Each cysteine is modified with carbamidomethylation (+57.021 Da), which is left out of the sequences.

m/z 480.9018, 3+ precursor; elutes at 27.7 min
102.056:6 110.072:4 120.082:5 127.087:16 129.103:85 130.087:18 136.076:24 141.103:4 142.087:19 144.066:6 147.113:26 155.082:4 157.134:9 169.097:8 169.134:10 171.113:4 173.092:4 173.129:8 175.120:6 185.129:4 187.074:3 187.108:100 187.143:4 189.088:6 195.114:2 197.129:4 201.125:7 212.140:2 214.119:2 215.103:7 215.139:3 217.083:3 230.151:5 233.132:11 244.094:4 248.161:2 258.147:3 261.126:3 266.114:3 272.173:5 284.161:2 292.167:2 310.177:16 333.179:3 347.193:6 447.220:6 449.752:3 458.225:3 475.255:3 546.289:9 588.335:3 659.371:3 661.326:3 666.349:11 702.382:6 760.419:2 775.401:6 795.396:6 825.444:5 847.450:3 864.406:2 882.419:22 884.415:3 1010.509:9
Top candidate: DVDTKSEGEGLYK (confidence 0.99)
Mods: none
Formula: C61H97N15O25
Calculated mass: 1439.6780 Da
Mass error: +3.9 ppm
Matched intensity: 62%
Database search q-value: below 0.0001
Assigned peaks: Imm-E (102.06), y1-18 (129.10), y1-17 (130.09), Imm-Y (136.08), y1 (147.11), int(GL) (171.11), int(EG) (187.07), a2 (187.11), int(DT-28) (189.09), int(TK-18) (212.14), b2 (215.10), int(DT) (217.08), int(TK) (230.15), int(GEG) (244.09), y2-18 (292.17), y2 (310.18), y6 (666.35), y7 (795.40), y8-18 (864.41), y8 (882.42), y9 (1010.51)
Further peaks fit a co-eluting peptide: M(ox)LNLQAEK [z=2] - b2 (261.13), y3 (347.19), y4 (475.26), y5 (588.34), y6 (702.38)

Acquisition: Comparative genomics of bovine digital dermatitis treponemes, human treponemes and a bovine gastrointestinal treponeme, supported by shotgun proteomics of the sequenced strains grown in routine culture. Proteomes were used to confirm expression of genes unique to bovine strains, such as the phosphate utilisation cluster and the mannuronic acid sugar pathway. Conditions of this sample: material: cell pellet. enzyme=trypsin. Instrument | Q Exactive.